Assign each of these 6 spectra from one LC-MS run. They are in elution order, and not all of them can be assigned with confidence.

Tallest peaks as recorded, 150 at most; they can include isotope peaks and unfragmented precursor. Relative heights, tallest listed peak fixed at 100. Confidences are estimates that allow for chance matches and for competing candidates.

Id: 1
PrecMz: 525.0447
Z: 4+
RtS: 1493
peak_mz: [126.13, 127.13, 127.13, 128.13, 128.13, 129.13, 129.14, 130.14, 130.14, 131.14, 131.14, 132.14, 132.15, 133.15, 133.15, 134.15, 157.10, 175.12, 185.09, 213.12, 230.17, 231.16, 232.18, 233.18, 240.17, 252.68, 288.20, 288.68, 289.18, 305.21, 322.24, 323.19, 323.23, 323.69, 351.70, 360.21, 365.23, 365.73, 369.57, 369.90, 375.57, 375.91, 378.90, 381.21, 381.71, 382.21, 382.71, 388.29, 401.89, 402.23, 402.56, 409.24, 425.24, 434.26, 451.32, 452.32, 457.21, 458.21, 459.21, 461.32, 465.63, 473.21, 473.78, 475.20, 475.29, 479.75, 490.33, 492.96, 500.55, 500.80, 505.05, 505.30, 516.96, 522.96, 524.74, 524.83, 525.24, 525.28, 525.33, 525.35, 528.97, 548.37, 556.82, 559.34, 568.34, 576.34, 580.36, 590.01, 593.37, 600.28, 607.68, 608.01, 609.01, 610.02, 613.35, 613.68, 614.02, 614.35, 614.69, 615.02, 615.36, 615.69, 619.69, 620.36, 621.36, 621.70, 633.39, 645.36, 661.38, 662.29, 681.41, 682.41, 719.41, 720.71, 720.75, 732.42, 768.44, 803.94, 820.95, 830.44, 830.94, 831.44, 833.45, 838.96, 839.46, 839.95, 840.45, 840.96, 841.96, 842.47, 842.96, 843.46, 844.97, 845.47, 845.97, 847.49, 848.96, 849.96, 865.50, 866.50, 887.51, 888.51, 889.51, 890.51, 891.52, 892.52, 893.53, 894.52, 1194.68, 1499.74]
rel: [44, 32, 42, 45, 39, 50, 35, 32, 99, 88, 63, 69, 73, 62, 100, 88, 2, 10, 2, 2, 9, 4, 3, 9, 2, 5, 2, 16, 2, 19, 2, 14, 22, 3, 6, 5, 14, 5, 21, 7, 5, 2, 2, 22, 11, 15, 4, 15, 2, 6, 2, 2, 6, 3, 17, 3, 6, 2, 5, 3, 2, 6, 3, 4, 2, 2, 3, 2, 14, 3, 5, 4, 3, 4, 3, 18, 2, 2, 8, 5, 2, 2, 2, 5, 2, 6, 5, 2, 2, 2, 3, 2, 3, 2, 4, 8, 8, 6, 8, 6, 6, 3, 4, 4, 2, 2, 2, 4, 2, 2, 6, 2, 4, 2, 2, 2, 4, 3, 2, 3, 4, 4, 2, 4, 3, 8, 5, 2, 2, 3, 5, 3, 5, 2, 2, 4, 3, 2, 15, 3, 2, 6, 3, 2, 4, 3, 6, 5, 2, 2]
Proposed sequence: (+304.21)-RDS(+79.97)GK(+304.21)PSTEK(+304.21)
Estimated confidence: 99%
Modifications: a TMTpro tag on the N-terminus, phosphorylation on S3, a TMTpro tag on K5 and a TMTpro tag on K10
Backbone bonds with an ion: 7 of 9
Measured neutral mass: 2096.150 Da
Interpreted peaks:
126.13	reporter ion
127.13	reporter ion
127.13	reporter ion
128.13	reporter ion
128.13	reporter ion
129.13	reporter ion
129.14	reporter ion
130.14	reporter ion
130.14	reporter ion
131.14	reporter ion
131.14	reporter ion
132.14	reporter ion
132.15	reporter ion
133.15	reporter ion
133.15	reporter ion
134.15	reporter ion
231.16	b1^2
288.68	b2^2
289.18	b2^2 13C
305.21	cleaved tag
323.19	b3-98^2
323.69	b3-98^2 13C
351.70	b4-98^2
381.21	y8^4
451.32	y1
452.32	y1 13C
461.32	b1
500.55	parent-98^4
500.80	parent-98^4 13C
576.34	b2
580.36	y2
645.36	b3-98
681.41	y3
682.41	y3 13C
768.44	y4
847.49	y5-18
865.50	y5
866.50	y5 13C

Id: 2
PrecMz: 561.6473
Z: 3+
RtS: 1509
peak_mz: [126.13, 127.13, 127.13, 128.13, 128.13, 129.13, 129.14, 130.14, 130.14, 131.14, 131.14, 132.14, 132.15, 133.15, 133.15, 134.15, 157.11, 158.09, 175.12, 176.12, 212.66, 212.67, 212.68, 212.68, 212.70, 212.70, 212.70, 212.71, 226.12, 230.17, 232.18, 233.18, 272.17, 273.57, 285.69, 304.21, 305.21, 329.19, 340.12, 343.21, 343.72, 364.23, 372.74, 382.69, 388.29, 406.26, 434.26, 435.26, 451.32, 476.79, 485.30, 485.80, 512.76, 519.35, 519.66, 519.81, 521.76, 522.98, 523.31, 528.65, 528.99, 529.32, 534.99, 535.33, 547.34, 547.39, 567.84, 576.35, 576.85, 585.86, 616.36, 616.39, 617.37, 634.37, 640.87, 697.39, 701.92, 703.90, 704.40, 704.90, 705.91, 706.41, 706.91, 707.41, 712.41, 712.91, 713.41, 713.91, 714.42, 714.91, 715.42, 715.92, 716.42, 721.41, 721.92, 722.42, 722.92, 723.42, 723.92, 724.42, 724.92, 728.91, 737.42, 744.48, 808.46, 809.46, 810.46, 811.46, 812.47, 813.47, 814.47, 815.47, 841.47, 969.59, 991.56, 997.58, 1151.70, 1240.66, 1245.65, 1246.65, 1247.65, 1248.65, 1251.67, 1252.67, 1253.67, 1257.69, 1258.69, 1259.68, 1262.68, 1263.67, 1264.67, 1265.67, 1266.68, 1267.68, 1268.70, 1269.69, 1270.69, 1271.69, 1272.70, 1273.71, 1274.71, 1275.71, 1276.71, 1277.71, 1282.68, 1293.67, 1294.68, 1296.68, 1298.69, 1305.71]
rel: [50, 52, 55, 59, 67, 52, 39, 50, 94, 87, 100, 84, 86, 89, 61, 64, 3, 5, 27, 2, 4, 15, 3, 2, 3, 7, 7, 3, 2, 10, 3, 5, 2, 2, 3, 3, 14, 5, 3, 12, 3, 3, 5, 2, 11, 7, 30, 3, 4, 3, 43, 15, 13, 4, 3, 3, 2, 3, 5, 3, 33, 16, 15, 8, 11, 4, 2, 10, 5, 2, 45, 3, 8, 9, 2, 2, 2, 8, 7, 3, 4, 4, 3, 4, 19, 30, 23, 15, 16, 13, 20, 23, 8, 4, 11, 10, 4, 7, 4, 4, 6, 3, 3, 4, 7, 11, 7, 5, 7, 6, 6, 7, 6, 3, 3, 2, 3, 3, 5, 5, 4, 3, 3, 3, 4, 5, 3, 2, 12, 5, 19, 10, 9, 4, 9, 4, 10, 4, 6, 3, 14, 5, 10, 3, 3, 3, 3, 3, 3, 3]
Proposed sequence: (+304.21)-ELS(+79.97)PQHK(+304.21)R
Estimated confidence: 80%
Measured neutral mass: 1681.920 Da
Interpreted peaks:
126.13	reporter ion
127.13	reporter ion
127.13	reporter ion
128.13	reporter ion
128.13	reporter ion
129.13	reporter ion
129.14	reporter ion
130.14	reporter ion
130.14	reporter ion
131.14	reporter ion
131.14	reporter ion
132.14	reporter ion
132.15	reporter ion
133.15	reporter ion
133.15	reporter ion
134.15	reporter ion
157.11	y1-18
158.09	y1-17
175.12	y1
176.12	y1 13C
304.21	y2^2
305.21	cleaved tag
364.23	y3-17^2
372.74	y3^2
406.26	a1
434.26	b1
435.26	b1 13C
476.79	y5-17^2
485.30	y5^2
485.80	y5^2 13C
519.35	a2
519.81	y6-98^2
528.99	parent-98^3
529.32	parent-98^3 13C
547.34	b2
576.35	y7-98^2
576.85	y7-98^2 13C
616.36	b3-98
617.37	b3-98 13C
744.48	y3
841.47	b5-98
969.59	y5
1151.70	y7-98

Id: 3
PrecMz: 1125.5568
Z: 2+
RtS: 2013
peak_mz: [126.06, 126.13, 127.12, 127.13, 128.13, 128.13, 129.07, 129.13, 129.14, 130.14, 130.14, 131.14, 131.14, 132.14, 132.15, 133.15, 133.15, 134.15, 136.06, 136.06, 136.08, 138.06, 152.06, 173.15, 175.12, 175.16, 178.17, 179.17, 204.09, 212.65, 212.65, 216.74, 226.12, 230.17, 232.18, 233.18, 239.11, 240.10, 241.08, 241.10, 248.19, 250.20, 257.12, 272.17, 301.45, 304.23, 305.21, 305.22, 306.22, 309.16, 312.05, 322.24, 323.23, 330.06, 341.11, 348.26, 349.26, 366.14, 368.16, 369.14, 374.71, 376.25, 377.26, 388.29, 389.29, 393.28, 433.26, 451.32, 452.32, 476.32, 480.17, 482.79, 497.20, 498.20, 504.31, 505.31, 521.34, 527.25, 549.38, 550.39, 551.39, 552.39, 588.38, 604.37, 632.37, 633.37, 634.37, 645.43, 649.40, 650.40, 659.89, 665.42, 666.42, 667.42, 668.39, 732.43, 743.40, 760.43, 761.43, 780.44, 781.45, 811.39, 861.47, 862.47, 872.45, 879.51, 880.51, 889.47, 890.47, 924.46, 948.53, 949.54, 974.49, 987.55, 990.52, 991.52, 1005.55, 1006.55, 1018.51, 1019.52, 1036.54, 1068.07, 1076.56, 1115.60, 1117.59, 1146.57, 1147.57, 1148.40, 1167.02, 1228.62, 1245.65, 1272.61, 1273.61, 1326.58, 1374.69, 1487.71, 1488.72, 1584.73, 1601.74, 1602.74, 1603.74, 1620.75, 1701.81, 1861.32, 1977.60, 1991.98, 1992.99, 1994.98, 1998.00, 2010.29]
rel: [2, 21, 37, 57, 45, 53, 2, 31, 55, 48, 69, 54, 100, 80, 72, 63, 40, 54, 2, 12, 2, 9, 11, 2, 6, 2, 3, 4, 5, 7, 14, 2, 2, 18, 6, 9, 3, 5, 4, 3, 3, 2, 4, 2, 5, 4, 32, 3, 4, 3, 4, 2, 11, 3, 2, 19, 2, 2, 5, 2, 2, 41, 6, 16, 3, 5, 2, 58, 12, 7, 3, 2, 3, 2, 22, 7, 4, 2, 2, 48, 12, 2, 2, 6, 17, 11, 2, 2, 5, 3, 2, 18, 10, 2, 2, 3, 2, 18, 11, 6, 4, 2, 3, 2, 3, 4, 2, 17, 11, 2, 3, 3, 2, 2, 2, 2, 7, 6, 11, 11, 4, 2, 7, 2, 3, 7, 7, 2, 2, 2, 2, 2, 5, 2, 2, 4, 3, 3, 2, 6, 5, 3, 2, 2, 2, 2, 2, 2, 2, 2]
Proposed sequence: unknown
Measured neutral mass: 2249.099 Da

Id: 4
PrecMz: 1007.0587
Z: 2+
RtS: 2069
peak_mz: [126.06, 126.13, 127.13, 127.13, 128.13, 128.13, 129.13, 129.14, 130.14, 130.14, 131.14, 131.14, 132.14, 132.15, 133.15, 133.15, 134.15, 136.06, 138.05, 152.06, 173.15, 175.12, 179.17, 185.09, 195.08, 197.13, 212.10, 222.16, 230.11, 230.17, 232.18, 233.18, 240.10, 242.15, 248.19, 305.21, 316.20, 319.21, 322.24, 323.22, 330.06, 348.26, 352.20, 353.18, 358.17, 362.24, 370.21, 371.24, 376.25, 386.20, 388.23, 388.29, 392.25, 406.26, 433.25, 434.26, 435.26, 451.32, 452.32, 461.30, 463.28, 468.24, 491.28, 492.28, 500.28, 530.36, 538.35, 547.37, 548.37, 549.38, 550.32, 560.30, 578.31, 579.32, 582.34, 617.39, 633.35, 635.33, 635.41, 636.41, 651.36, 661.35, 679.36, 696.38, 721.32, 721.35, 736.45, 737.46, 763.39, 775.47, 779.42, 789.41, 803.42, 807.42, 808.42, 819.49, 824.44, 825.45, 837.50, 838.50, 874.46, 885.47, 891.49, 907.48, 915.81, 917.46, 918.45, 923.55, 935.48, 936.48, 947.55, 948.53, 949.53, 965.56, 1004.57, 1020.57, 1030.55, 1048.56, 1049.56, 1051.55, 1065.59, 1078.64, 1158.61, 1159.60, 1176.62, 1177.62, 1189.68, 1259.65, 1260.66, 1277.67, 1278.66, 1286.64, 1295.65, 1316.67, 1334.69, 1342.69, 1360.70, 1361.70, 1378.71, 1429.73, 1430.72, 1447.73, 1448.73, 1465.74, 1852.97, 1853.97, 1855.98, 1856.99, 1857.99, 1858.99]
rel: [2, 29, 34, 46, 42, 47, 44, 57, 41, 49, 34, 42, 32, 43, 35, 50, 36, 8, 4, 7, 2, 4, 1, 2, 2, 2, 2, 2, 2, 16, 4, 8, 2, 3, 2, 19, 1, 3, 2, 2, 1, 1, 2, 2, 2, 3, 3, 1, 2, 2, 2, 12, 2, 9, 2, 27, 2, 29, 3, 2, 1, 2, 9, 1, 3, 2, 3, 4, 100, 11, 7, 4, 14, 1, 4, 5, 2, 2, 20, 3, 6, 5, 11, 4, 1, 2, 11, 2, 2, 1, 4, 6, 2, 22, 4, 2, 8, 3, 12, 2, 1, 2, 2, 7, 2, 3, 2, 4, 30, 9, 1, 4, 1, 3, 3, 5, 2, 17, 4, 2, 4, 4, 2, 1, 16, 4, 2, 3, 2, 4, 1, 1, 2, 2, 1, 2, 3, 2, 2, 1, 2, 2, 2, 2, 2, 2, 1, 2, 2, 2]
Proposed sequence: no reliable match
Measured neutral mass: 2012.103 Da

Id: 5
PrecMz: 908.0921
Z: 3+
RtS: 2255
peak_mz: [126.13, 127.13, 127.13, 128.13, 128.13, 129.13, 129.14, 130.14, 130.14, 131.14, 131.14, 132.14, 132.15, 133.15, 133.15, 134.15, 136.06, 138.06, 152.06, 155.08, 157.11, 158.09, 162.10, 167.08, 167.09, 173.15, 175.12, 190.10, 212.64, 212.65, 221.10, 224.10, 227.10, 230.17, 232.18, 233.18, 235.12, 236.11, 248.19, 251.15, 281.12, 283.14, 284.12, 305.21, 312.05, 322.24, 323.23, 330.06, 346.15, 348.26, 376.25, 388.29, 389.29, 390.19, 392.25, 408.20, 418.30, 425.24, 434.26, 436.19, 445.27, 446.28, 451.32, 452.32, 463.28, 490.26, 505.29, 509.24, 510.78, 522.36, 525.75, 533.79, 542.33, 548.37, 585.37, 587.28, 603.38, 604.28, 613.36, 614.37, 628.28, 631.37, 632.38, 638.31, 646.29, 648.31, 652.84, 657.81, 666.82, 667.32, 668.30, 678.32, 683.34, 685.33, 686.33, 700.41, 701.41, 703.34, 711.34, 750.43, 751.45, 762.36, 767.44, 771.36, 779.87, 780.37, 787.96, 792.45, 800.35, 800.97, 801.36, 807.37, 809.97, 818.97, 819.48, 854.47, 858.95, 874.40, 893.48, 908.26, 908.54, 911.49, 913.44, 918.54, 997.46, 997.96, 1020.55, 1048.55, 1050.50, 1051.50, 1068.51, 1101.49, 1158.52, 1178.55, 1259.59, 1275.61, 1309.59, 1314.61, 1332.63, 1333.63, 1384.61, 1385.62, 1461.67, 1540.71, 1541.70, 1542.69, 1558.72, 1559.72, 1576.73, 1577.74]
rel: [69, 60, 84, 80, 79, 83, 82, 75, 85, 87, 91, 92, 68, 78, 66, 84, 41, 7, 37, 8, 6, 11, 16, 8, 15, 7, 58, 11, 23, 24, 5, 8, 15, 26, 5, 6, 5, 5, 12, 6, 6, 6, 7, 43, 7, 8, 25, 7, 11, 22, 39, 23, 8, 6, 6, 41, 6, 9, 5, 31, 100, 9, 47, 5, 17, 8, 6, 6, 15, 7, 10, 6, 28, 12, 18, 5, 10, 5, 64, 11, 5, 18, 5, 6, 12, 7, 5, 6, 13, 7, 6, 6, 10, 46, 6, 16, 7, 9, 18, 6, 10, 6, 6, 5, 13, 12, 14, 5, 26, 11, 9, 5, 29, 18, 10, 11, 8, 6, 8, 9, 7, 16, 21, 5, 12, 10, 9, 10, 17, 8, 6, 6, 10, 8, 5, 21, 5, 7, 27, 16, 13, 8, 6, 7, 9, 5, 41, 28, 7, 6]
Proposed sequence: none found
Measured neutral mass: 2721.254 Da

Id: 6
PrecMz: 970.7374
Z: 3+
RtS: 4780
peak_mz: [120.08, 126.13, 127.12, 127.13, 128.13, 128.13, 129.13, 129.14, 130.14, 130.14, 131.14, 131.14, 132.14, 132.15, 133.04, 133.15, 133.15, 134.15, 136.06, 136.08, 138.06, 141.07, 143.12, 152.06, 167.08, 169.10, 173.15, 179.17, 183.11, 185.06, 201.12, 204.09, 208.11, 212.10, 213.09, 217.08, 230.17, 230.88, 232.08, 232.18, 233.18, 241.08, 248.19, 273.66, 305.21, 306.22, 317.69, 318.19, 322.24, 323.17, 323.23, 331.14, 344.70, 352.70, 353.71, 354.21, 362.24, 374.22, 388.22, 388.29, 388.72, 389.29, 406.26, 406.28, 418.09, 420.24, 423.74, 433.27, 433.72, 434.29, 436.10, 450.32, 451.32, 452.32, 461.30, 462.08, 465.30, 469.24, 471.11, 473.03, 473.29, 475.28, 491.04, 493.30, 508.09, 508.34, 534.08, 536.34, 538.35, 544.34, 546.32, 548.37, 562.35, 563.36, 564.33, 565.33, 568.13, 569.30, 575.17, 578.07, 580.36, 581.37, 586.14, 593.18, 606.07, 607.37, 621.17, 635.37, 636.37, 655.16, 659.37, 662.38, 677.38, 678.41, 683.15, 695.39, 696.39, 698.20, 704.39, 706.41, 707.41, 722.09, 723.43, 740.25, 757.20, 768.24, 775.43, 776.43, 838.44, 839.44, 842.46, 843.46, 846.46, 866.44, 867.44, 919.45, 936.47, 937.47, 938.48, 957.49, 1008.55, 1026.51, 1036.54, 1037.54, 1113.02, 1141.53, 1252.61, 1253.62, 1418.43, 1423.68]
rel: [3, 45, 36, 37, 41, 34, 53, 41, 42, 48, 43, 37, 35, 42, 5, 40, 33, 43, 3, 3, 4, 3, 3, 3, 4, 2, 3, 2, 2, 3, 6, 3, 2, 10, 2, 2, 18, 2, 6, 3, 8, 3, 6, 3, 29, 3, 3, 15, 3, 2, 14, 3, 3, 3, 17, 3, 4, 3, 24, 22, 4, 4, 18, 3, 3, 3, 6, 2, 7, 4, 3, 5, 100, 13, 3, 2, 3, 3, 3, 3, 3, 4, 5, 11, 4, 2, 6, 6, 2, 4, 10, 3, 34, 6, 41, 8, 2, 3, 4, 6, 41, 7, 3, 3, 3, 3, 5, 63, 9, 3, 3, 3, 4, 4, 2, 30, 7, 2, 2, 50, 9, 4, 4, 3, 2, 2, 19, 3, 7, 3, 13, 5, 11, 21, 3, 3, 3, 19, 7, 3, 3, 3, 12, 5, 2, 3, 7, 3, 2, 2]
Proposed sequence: unidentified
Measured neutral mass: 2909.190 Da

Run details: This one is from Mus musculus. Cells were lysed, digested, desalted and labelled with TMT16, then pooled. The pool was separated by high-pH HPLC into 40 fractions concatenated to 20. Phosphopeptides were enriched with TiO2 and analysed on a Q Exactive HF. The sample: run type: fraction series; material: leukemia cells from xenograft; health: CRLF2-rearranged Ph-like B-cell acute lymphoblastic leukemia; treatment: ruxolitinib in vivo; extract: TiO2 phosphopeptide enrichment; mixed channels: ruxolitinib 0, 3, 7, 28, 56 days in two xenograft models; fraction: 13. The digestion used trypsin. Fragmentation was carried out by HCD, with Q Exactive HF as the instrument.